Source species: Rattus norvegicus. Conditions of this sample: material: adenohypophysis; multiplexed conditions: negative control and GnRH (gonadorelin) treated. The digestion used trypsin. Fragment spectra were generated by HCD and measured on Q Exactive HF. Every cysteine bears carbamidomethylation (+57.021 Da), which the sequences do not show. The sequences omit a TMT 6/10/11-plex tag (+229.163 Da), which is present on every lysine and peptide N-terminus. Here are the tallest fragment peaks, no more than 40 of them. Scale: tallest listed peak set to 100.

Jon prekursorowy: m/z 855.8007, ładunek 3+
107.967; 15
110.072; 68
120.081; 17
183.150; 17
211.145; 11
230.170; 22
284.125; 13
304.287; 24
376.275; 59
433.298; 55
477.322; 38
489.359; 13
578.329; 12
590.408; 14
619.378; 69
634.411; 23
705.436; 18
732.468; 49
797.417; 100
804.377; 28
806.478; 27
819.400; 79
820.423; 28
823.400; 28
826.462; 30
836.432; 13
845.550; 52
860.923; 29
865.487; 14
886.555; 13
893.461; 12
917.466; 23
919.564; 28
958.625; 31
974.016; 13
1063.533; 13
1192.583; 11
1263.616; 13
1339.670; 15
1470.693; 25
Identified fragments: 110.07 (immonium H) | 120.08 (immonium F) | 230.17 (whole tag) | 376.28 (y1) | 433.30 (y2) | 619.38 (y3) | 732.47 (y4) | 804.38 (b12^2+) | 845.55 (y5) | 860.92 (b13^2+) | 917.47 (b14^2+) | 958.63 (y6) | 974.02 (b15^2+) | 1063.53 (b8) | 1192.58 (b9) | 1339.67 (b10) | 1470.69 (b11)
Likeliest peptide: TTTTSVQDEFMHLLLWGK
Reliability: near certain, 99%
Modified residues: only the fixed ones
Chemical formula: C111[13C]8H187N25[15N]2O33S
Calculated monoisotopic mass: 2564.3714 Da
Precursor error: +3.4 ppm
Intensity explained: 50%
Cleavages seen: 10 of 17
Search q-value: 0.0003
From protein: Anaphase-promoting complex subunit 4 (Anapc4, A0ABK0LM14)
Organism: Rattus norvegicus
Measured neutral mass: 2564.380 Da
Residues the ladder does not order: T1-D8